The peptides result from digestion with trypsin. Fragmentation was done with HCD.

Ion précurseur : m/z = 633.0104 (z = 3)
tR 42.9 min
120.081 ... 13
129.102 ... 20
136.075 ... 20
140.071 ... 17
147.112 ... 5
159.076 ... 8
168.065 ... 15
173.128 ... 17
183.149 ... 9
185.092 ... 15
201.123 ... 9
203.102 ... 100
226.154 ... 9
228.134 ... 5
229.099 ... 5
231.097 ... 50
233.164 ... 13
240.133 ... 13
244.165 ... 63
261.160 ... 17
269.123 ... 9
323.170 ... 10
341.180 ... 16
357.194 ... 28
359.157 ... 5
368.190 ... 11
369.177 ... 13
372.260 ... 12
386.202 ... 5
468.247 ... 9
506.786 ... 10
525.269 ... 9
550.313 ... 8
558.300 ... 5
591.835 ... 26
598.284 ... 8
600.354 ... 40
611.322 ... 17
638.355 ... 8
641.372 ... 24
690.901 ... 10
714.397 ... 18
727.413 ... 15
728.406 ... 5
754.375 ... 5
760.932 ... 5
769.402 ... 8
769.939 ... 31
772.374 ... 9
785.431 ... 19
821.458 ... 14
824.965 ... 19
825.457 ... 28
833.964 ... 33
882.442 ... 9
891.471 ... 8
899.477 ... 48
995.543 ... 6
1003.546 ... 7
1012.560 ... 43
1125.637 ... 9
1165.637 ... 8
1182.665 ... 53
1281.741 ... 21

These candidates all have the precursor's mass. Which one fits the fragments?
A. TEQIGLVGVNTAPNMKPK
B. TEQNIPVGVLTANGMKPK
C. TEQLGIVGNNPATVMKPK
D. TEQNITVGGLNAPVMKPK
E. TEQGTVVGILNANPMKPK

E. How many b and y ions match? 9 for A, 7 for B, 7 for C, 7 for D and 20 for E.

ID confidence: very high
Assignments:
147.11: y1
244.17: y2
372.26: y3
600.35: y5
714.40: y6
785.43: y7
899.48: y8
1012.56: y9
506.79: y9(2+)
1125.64: y10
1182.67: y11
591.84: y11(2+)
1281.74: y12
641.37: y12(2+)
690.90: y13(2+)
769.94: y15(2+)
833.96: y16(2+)
231.10: b2
359.16: b3
772.37: b8
129.10: y1-H2O
226.15: y2-H2O
882.44: y8-NH3
995.54: y9-NH3
760.93: y15-H2O(2+)
824.97: y16-H2O(2+)
825.46: y16-NH3(2+)
598.28: b6-H2O
754.38: b8-H2O
203.10: a2
159.08: internal GT
173.13: internal TV-CO
201.12: internal TV
228.13: internal LN
229.10: internal PM
357.19: internal PMK
386.20: internal QGTV